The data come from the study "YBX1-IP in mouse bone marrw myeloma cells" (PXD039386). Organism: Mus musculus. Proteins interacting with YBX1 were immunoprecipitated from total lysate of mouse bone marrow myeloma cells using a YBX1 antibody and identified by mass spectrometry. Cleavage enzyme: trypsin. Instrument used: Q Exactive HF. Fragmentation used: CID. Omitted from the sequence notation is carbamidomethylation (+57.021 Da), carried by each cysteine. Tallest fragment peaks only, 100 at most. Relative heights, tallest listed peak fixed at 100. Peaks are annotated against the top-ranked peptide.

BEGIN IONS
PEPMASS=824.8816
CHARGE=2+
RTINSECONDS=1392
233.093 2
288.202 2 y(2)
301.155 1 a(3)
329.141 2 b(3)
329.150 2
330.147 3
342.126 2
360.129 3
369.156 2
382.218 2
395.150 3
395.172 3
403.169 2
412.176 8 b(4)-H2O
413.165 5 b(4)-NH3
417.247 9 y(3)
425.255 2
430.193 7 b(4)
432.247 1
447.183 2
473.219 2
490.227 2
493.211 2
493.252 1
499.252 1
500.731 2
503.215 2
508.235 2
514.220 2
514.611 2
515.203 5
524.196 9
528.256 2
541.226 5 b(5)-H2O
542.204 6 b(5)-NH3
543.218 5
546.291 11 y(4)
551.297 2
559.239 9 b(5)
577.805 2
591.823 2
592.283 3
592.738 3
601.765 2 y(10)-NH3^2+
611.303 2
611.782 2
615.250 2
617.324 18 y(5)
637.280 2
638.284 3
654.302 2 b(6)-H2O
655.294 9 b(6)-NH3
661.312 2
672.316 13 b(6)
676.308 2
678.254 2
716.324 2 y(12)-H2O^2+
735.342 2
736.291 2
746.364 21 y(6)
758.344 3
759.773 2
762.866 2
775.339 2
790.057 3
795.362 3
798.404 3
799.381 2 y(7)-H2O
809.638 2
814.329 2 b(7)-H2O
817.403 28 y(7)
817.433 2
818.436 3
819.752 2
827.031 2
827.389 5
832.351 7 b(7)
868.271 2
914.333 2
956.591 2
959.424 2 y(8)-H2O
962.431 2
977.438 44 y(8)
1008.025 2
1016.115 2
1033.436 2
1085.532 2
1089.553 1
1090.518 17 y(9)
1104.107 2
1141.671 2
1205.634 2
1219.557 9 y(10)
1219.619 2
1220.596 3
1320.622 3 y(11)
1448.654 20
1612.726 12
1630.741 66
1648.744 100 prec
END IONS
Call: QAETELCAEAEELR - near certain, 99%
Modified residues: only the fixed ones | Formula: C66H109N19O28S | Mass error: +4.6 ppm | Bond coverage: 10 of 13 | From protein: Myosin-9 (Myh9, Q8VDD5) | Protein's organism: Mus musculus